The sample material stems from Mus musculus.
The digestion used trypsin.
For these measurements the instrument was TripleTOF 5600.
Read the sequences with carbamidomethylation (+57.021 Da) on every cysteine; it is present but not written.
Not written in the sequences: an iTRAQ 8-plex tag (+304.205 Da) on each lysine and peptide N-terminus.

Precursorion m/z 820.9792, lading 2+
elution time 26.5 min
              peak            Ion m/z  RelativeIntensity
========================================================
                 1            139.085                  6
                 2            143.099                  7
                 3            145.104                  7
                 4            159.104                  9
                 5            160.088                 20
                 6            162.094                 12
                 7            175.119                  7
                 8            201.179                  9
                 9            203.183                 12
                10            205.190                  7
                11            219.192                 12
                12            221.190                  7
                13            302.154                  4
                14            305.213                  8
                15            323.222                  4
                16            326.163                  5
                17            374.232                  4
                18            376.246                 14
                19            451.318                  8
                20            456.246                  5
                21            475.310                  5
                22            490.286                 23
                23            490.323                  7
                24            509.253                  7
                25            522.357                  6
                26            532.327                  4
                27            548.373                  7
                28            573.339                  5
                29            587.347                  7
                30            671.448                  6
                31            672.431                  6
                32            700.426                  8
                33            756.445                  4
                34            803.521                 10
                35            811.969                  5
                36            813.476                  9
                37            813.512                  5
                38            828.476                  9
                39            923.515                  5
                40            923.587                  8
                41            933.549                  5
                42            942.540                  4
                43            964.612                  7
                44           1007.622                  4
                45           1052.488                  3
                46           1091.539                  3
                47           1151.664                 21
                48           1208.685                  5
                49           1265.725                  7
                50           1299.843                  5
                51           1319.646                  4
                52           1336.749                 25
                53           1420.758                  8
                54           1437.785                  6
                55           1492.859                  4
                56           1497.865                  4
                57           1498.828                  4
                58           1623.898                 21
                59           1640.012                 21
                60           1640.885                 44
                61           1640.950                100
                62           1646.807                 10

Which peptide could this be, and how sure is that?
* ANPIQGFSAK (0.99)

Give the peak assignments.
451.318,y1
522.357,y2
756.445,y4
813.476,y5
1151.664,y8
1265.725,y9
376.246,b1
490.286,b2
587.347,b3
700.426,b4
828.476,b5
923.515,y6-H2O
672.431,a4
811.969,prec-H2O^2
1640.950,prec
305.213,tag ion